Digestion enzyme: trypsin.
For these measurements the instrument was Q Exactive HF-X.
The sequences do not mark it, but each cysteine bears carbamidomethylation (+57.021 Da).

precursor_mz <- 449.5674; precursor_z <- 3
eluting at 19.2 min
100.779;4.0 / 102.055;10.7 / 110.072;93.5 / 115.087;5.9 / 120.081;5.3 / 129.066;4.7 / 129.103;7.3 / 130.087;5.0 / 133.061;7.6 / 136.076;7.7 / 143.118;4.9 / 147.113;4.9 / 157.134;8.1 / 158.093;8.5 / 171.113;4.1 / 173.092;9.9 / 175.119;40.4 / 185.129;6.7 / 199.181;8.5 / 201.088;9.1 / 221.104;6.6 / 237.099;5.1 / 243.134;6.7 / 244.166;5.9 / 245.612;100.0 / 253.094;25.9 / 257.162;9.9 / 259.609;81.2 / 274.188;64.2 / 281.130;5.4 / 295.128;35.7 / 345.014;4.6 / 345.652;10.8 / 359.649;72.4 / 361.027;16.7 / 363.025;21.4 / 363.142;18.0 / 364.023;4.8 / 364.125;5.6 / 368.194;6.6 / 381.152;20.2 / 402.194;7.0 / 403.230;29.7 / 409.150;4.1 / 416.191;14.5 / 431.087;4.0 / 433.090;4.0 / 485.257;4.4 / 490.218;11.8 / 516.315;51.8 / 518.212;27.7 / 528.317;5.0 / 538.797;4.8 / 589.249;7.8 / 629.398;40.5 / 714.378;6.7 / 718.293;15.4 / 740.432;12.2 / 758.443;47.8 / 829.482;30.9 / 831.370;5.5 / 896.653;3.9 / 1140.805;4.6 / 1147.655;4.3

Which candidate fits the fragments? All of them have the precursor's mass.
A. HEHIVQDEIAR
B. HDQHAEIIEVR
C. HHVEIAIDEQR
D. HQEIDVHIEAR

B; HDQHAEIIEVR.

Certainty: firm
Interpreted peaks: 175.12 y_1 +R, 274.19 y_2 +V, 403.23 y_3 +E, 516.32 y_4 +I, 629.40 y_5 +I, 758.44 y_6 +E, 829.48 y_7 +A, 253.09 b_2 +HD, 381.15 b_3 +Q, 518.21 b_4 +H, 259.61 b_4++, 589.25 b_5 +A, 295.13 b_5++, 718.29 b_6 +E, 359.65 b_6++, 831.37 b_7 +I, 416.19 b_7++, 158.09 y_1-NH3, 257.16 y_2-NH3, 740.43 y_6-H2O, 538.80 y_9-H2O++, 363.14 b_3-H2O, 364.13 b_3-NH3, 490.22 a_4, 173.09 AE-CO internal, 201.09 AE internal, 243.13 EI internal, 102.06 imm. E, 110.07 imm. H